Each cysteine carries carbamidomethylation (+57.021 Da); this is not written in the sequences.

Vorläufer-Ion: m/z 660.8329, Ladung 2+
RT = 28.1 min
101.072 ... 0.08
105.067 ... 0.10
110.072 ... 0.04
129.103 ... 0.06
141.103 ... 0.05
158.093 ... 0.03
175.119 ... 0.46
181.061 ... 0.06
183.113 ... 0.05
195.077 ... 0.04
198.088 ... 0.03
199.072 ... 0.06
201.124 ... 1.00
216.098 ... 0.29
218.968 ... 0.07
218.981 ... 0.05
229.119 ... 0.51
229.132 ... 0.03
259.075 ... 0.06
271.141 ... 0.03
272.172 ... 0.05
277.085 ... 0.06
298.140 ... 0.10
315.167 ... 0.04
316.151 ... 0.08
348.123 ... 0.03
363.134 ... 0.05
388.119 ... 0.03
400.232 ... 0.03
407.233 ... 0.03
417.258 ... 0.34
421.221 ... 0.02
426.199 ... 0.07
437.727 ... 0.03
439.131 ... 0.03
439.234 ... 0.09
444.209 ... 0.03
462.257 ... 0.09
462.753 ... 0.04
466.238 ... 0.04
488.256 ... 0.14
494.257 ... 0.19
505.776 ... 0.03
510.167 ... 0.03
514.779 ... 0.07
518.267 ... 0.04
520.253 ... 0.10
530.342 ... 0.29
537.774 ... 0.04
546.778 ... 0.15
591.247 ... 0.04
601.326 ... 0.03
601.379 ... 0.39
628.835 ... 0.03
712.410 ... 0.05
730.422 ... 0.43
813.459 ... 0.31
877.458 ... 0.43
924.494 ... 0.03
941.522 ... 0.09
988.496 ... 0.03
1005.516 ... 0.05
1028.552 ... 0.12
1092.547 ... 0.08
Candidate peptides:
  DLSQM[Oxidation]EALK[GG]R, 99%
Modifications: oxidation on M5 and a diglycine remnant of ubiquitin on K9; Calculated mass: 1319.6503 Da; Matched intensity: 81%; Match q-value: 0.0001; Measured neutral mass: 1319.651 Da; Residues the ladder does not order: D1-L2
Identified fragments: [(101.07, "immonium Q"), (158.09, "y1-NH3"), (175.12, "y1"), (198.09, "int. SQ-H2O"), (201.12, "a2"), (216.10, "int. SQ"), (229.12, "b2"), (259.08, "int. M[Oxidation]E-H2O"), (277.09, "int. M[Oxidation]E"), (298.14, "b3-H2O"), (316.15, "b3"), (348.12, "int. M[Oxidation]EA"), (363.13, "int. SQM[Oxidation]"), (400.23, "y2-NH3"), (407.23, "y6-CH4SO(2+)"), (417.26, "y2"), (426.20, "b4-H2O"), (439.23, "y6(2+)"), (444.21, "b4"), (494.26, "y7-H2O(2+)"), (514.78, "y8-CH4SO(2+)"), (530.34, "y3"), (537.77, "y8-H2O(2+)"), (546.78, "y8(2+)"), (591.25, "b5"), (601.38, "y4"), (628.84, "precursor-CH4SO(2+)"), (712.41, "y5-H2O"), (730.42, "y5"), (813.46, "y6-CH4SO"), (877.46, "y6"), (941.52, "y7-CH4SO"), (988.50, "y7-NH3"), (1005.52, "y7"), (1028.55, "y8-CH4SO"), (1092.55, "y8")]

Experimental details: Taxonomy: Homo sapiens. Sample details: strain: U2OS; material: cells; treatment: MG132 (proteasome inhibitor); dose: 10 µM; time: 4 h; medium: DMEM with 10% fetal bovine serum; extract: diGly (K-ε-GG) antibody enrichment; fraction: pool P1. Proteins were digested with trypsin. Fragmentation by HCD; spectra measured on Q Exactive.